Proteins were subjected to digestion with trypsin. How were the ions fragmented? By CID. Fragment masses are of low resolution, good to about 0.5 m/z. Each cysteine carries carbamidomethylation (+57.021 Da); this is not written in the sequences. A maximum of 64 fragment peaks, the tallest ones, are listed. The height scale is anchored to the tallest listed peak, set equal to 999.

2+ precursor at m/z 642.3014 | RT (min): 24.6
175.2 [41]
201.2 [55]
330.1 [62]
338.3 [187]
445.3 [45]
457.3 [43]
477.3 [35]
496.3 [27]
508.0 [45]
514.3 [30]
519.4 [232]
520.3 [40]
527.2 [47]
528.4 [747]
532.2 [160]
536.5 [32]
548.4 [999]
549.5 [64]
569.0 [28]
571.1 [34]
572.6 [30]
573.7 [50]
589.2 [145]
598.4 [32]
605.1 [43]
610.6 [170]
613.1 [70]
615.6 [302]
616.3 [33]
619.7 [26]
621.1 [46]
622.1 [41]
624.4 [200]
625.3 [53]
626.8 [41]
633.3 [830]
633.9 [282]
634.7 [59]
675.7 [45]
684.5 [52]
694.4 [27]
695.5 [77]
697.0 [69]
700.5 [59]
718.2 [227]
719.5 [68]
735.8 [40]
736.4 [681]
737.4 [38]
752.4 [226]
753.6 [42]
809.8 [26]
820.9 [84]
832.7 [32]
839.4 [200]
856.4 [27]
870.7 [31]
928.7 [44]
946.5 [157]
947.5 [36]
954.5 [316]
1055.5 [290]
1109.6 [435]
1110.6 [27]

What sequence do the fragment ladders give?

The precursor sits at m/z 642.3014 with charge 2+, so the neutral mass is 1282.588 Da.

The y ladder begins at 19.018 (water plus a proton) and is read from the C-terminus:
y1 175.2: +156.2 = R
y2 338.3: +163.1 = Y
y4 548.4: +210.1 = a gap consistent with L/I + P
y5 695.5: +147.1 = maybe F, or M(+15.99)
y6 752.4: +56.9 = G
y7 839.4: +87.0 = S
y8 954.5: +115.1 = D
y9 1055.5: +101.0 = T
Delta (MH+ - last y): 228.1 = a gap consistent with D + L/I, or E + V, or M + P, or N + N

The b series goes from the N-terminus, and its starting value is a proton (1.007):
b? 330.1: +329.1 = a gap that this step does not resolve
b? 445.3: +115.2 = D
b? 532.2: +86.9 = S
b? 589.2: +57.0 = G
b? 736.4: +147.2 = maybe F, or M(+15.99)
b? 946.5: +210.1 = a gap consistent with L/I + P
b? 1109.6: +163.1 = Y
Remainder from the last b ion to MH+ minus water: 156.0 = R

These singly charged ions give only part of the sequence: {228.1}TDSG{147.2}{210.1}YR.

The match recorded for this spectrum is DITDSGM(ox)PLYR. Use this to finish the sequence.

DI accounts for the 228.1 gap (calc. 228.111).
M(ox) accounts for the 147.2 gap (calc. 147.035).
PL accounts for the 210.1 gap (calc. 210.137).
Peptide mass: 1282.586 Da (calculated).

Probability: 0.99
Labelled peaks:
175.2 → y1
338.3 → y2
548.4 → y4
695.5 → y5
752.4 → y6
839.4 → y7
954.5 → y8
1055.5 → y9
528.4 → y9^2+
330.1 → b3
445.3 → b4
532.2 → b5
589.2 → b6
736.4 → b7
946.5 → b9
1109.6 → b10
519.4 → y9-H2O^2+
514.3 → b5-H2O
718.2 → b7-H2O
201.2 → a2
633.3 → prec-H2O^2+
549.5 → y4 isotope
737.4 → b7 isotope
753.6 → y6 isotope
947.5 → b9 isotope
1110.6 → b10 isotope